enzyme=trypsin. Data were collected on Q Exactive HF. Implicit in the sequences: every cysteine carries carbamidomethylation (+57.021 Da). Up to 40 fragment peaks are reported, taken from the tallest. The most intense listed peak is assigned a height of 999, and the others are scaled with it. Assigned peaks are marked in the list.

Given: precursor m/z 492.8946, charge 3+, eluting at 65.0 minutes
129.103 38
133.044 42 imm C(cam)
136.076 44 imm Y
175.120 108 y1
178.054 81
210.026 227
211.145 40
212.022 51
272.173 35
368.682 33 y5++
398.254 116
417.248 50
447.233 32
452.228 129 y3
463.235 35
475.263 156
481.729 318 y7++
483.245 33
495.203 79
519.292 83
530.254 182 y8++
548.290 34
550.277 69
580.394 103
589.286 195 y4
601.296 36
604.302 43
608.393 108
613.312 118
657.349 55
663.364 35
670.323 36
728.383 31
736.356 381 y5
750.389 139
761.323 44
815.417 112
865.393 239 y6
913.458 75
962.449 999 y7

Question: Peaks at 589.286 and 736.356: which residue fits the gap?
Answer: Spacing 147.070 -> phenylalanine (F), residue mass 147.068.

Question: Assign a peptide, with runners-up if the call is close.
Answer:
- SGLCPPEFHYNR (confidence 0.99)

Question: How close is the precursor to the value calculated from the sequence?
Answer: The expected m/z is 492.8945, making the error +0.3 ppm.

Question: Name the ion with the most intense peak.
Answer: At m/z 962.449 the ion is y7, which denotes the last 7 residues (PEFHYNR), charge 1+.

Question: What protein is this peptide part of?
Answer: Uncharacterized protein (CHLRE_17g725400v5, A8J6N0), residues 24 to 35.

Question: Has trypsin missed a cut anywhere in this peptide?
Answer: No.